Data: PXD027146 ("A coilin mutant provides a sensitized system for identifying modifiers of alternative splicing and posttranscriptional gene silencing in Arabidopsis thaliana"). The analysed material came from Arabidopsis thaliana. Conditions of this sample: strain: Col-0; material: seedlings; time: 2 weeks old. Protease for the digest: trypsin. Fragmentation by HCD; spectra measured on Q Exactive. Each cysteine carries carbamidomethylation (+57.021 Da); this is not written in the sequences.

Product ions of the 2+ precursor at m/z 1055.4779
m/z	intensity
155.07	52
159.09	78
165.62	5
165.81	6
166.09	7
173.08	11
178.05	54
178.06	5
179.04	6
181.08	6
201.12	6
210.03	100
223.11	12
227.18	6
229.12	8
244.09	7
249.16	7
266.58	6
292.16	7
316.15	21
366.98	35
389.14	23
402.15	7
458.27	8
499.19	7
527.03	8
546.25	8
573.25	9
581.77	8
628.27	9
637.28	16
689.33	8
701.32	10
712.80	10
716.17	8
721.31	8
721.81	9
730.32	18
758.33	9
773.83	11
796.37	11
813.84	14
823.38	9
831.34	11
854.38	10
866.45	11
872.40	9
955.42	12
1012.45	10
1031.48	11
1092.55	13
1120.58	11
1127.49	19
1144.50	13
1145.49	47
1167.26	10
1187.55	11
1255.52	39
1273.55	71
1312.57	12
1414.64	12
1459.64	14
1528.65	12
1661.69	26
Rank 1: EGYTIHGNTGDQWSDLLGF
Confidence in the match: 99%
Mods: none
Monoisotopic mass: 2108.9439 Da
Precursor error: -1.3 ppm
Bond coverage: 9 of 18
Measured neutral mass: 2108.941 Da
Peptide ends: one end was not made by the enzyme
Fragment matches:
159.09: immonium W
166.09: y1
201.12: internal DL-28
223.11: y2
227.18: internal LL
229.12: internal DL
244.09: internal DQ
316.15: internal SDL
389.14: internal WSD
546.25: b5-18
573.25: b11^2+
628.27: b12-18^2+
637.28: b12^2+
701.32: b6
721.31: b13-18^2+
721.81: b13-17^2+
730.32: b13^2+
773.83: b14^2+
831.34: b15^2+
854.38: b8-18
872.40: b8
955.42: b9-18
1012.45: b10-18
1127.49: b11-18
1145.49: b11
1255.52: b12-18
1273.55: b12
1459.64: b13
1528.65: b14-18
1661.69: b15